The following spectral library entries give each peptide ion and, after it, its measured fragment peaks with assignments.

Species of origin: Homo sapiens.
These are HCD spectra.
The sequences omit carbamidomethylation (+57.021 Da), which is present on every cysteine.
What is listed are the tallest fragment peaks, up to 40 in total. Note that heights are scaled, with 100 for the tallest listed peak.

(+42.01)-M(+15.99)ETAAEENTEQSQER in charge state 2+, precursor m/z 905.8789
146.064	9	?
167.082	15	?
173.094	7	int(TA)
174.060	27	?
175.120	29	y1
185.093	8	?
190.054	98	b1
195.078	30	?
201.088	9	int(AE)
213.088	51	?
238.120	15	?
284.126	24	?
303.105	8	?
304.163	29	y2
373.176	7	int(ETAA)
384.126	7	?
386.140	92	?
402.135	89	b3-H2O
404.147	19	?
420.145	8	b3
432.223	19	y3
457.178	89	?
473.172	75	b4-H2O
475.189	44	?
491.184	9	b4
519.256	100	y4
546.227	23	?
562.220	14	b5
630.296	15	y5-NH3
647.313	63	y5
776.360	31	y6
877.409	31	y7
974.428	17	y8-NH3
991.449	43	y8
1102.478	8	y9-H2O
1103.480	8	y9-NH3
1120.487	30	y9
1231.539	8	y10-H2O
1249.532	20	y10
1320.577	17	y11
Reliability: confident, 99%